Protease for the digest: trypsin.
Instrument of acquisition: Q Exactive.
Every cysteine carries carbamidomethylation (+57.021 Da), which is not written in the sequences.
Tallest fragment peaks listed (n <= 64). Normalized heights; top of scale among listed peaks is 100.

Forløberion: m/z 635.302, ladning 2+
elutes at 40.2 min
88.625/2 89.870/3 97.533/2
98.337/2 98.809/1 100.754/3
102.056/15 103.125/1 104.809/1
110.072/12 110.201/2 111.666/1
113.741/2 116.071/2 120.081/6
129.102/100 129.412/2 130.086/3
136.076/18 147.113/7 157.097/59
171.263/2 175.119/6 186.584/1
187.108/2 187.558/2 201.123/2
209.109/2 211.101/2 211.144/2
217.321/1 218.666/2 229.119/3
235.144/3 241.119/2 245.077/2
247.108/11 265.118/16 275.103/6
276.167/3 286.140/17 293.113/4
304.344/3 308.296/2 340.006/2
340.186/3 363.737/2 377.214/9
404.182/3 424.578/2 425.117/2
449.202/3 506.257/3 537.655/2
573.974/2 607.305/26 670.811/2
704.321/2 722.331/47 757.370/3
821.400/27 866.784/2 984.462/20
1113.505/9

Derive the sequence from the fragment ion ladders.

With a charge of 2+, the precursor at m/z 635.302 amounts to 1268.589 Da as a neutral molecule.

y series | from C-terminus | start H2O + H+ (19.018):
y1 175.119: +156.101 = R
y2 276.167: +101.048 = T
y3 377.214: +101.047 = T
y4 506.257: +129.043 = E
y5 607.305: +101.048 = T
y6 722.331: +115.026 = D
y7 821.400: +99.069 = V
y8 984.462: +163.062 = Y
y9 1113.505: +129.043 = E
End of the y ladder to MH+: 156.09 = possibly R, or G + V (order not shown)

b series from the N-terminal end, starting value H+ (1.007):
b ion 157.097: +156.090 = possibly R, or G + V (order not shown)
b ion 286.140: +129.043 = E
b ion 449.202: +163.062 = Y

Together the steps give <gap 156.090>EYVDTETTR, with each open stretch written as its mass.

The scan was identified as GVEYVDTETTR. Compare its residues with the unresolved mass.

156.090 = GV (calculated 156.090)
Its calculated mass is 1268.588 Da, and the precursor gives 1268.589.

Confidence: 0.99
Peak assignments:
175.119,y1
276.167,y2
377.214,y3
506.257,y4
607.305,y5
722.331,y6
821.400,y7
984.462,y8
1113.505,y9
157.097,b2
286.140,b3
449.202,b4
704.321,y6-H2O
129.102,a2
201.123,internal-VE-CO
229.119,internal-VE
265.118,internal-EY-CO
275.103,internal-EY-H2O
293.113,internal-EY
102.056,imm(E)
136.076,imm(Y)